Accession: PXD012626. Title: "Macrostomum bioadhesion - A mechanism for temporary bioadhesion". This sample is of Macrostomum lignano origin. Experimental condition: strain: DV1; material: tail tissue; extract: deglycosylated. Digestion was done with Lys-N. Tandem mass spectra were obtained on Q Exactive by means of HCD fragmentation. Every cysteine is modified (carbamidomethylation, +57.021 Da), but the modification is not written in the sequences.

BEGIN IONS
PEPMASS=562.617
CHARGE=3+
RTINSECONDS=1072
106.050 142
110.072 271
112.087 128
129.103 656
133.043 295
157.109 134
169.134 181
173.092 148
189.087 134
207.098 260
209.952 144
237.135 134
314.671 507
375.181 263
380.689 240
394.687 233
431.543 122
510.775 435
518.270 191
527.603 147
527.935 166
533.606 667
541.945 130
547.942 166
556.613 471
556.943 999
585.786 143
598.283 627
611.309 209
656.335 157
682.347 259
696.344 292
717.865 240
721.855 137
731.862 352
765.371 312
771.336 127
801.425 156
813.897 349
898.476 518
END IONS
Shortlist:
1) RSMPRCPGGGRPVATS	firm
Mods: only the fixed ones; Formula: C67H116N26O21S2; Theoretical neutral mass: 1684.8250 Da; Share of listed intensity explained: 58%; Backbone bonds with an ion: 8 of 15; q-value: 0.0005; Observed mass: 1684.829 Da; Stretches of unproven order: P4-R5, G8-A14
Peaks accounted for:
106.050,y1
207.098,y2
801.425,y9
898.476,y10
656.335,y13++
721.855,y14++
765.371,y15++
375.181,b3
314.671,b5++
394.687,b6++
189.087,y2-H2O
611.309,b5-NH3
771.336,b6-NH3
598.283,b11-NH3++
696.344,b13-NH3++
731.862,b14-NH3++
556.613,precursor-H2O+++
556.943,precursor-NH3+++
173.092,internal-AT
112.087,imm R-NH3
133.043,imm C(cam)